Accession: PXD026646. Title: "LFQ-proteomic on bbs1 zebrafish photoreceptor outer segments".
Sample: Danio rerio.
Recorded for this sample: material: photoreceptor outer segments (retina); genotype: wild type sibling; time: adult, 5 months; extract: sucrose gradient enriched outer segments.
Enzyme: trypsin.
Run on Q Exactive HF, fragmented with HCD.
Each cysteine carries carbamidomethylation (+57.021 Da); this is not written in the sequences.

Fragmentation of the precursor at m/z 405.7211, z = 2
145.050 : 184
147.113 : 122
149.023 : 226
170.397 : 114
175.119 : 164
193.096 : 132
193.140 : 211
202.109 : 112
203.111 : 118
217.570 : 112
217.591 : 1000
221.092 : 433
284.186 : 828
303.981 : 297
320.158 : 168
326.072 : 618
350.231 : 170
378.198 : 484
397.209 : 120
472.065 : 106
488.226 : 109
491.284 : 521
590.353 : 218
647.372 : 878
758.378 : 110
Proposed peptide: YGVLGSSK
Reliability: firm, 99%
Modifications: none
Molecular formula: C36H59N9O12
Calculated monoisotopic mass: 809.4283 Da
Error: -0.8 ppm
Matched intensity: 41%
Taxon: Danio rerio
Measured neutral mass: 809.428 Da
Ion assignments:
647.37,y7
491.28,y5
378.20,y4
221.09,b2
590.35,y6
320.16,b3
193.10,a2
147.11,y1
397.21,prec-NH3 2+